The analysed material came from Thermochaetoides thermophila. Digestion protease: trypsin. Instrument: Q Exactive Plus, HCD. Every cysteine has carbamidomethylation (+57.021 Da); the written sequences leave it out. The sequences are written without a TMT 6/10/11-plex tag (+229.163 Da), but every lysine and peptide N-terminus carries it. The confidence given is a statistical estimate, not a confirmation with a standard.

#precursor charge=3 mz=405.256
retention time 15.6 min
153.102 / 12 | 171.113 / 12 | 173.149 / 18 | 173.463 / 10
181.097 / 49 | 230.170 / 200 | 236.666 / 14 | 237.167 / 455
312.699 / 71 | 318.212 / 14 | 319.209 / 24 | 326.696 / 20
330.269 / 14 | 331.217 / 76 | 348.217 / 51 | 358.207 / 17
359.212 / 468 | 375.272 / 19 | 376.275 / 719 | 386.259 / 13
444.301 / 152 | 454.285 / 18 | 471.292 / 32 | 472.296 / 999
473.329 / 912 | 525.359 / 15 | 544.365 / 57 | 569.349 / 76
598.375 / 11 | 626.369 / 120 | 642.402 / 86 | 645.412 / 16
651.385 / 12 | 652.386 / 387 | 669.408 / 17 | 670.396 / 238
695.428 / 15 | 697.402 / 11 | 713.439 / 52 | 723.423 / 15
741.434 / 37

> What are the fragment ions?
376.275 -> y(1) +K, 473.329 -> y(2) +P, 237.167 -> y(2)^2, 544.365 -> y(3) +A, 645.412 -> y(4) +T, 359.212 -> b(1) +E, 472.296 -> b(2) +L, 569.349 -> b(3) +P, 670.396 -> b(4) +T, 741.434 -> b(5) +A, 454.285 -> b(2)-H2O, 652.386 -> b(4)-H2O, 723.423 -> b(5)-H2O, 331.217 -> a(1), 444.301 -> a(2), 642.402 -> a(4), 713.439 -> a(5), 230.170 -> whole tag

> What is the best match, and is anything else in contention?
  ELPTAPK: 0.99